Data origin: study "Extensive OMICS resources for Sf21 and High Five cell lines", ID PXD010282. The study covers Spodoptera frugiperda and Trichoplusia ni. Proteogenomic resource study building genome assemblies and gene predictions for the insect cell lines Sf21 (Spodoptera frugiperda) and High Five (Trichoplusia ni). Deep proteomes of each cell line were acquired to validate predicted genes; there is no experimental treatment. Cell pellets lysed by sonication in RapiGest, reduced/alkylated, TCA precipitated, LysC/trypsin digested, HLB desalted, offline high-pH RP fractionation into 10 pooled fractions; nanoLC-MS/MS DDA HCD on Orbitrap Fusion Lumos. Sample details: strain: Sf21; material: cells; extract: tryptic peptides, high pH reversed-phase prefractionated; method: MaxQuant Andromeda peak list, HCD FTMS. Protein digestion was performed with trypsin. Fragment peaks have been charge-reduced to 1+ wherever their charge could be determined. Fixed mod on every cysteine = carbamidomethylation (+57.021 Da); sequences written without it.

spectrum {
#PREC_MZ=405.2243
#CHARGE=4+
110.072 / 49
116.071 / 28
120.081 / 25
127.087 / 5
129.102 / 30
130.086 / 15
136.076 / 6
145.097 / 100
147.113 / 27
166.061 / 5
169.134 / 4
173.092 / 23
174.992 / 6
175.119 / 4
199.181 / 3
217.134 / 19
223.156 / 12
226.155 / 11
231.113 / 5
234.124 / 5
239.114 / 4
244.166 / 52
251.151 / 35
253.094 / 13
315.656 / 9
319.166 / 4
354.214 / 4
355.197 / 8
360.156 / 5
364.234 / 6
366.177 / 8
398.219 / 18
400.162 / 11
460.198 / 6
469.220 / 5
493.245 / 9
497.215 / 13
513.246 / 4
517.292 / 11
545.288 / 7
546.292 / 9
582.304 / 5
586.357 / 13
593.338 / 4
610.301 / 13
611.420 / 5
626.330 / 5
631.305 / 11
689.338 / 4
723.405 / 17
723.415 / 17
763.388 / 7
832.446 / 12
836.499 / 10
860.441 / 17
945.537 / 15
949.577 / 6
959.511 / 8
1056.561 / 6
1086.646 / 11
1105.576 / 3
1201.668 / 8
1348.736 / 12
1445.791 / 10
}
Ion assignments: [(110.072, "Imm-H"), (120.081, "Imm-F"), (129.102, "y1-H2O"), (130.086, "y1-NH3"), (145.097, "a2"), (147.113, "y1"), (173.092, "b2"), (223.156, "int(HL-CO)"), (226.155, "y2-H2O"), (244.166, "y2"), (251.151, "int(HL)"), (253.094, "int(DH)"), (354.214, "y3-H2O"), (355.197, "y3-NH3"), (360.156, "int(PFD)"), (364.234, "int(HLL)"), (366.177, "int(DHL)"), (400.162, "int(FDH)"), (497.215, "int(PFDH)"), (513.246, "int(FDHL)"), (586.357, "y5"), (610.301, "int(PFDHL)"), (723.405, "y12++"), (723.415, "y6"), (836.499, "y7"), (949.577, "y8"), (1086.646, "y9"), (1201.668, "y10"), (1348.736, "y11"), (1445.791, "y12")]
Sequence: TAPFDHLLHITQPK (99%)
Mods: none; Chemical formula: C75H116N20O20; Intensity explained: 67%; Bond coverage: 10 of 13; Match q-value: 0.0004; Residues whose order the peaks leave open: T1-A2, I10-Q12